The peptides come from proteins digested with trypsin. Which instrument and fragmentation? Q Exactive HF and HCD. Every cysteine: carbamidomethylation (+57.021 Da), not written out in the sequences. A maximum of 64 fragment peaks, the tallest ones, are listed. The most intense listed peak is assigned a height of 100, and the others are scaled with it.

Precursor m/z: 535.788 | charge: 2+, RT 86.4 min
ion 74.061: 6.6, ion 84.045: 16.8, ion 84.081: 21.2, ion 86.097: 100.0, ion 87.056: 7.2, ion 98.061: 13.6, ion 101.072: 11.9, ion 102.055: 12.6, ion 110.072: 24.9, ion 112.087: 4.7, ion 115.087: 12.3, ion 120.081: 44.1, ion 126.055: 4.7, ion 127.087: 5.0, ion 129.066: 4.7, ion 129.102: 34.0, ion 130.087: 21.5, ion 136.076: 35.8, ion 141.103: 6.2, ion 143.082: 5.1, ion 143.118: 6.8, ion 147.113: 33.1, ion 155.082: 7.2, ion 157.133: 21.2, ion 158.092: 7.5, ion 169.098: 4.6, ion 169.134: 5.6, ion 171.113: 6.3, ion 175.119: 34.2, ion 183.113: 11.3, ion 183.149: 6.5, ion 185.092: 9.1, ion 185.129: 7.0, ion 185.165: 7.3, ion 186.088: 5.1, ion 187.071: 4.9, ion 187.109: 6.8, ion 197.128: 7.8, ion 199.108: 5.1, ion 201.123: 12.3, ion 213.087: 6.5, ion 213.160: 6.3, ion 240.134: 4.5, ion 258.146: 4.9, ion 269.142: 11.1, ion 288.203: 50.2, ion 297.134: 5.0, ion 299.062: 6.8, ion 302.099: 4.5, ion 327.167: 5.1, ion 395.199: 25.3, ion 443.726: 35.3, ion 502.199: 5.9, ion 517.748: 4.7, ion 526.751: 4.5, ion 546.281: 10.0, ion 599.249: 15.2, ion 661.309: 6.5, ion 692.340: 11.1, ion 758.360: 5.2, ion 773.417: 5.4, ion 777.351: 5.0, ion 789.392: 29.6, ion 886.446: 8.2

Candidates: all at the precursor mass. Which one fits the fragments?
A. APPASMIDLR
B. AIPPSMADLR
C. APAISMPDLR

B. Looking at matched b and y ions, we get 3 for A, 8 for B and 4 for C.

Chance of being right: 99%
Peak assignments: 175.119 y1, 288.203 y2, 692.340 y6, 789.392 y7, 395.199 y7^2, 886.446 y8, 443.726 y8^2, 185.129 b2, 158.092 y1-NH3, 157.133 a2, 502.199 int(PSMAD), 599.249 int(PPSMAD), 86.097 imm(L/I), 112.087 imm(R-NH3)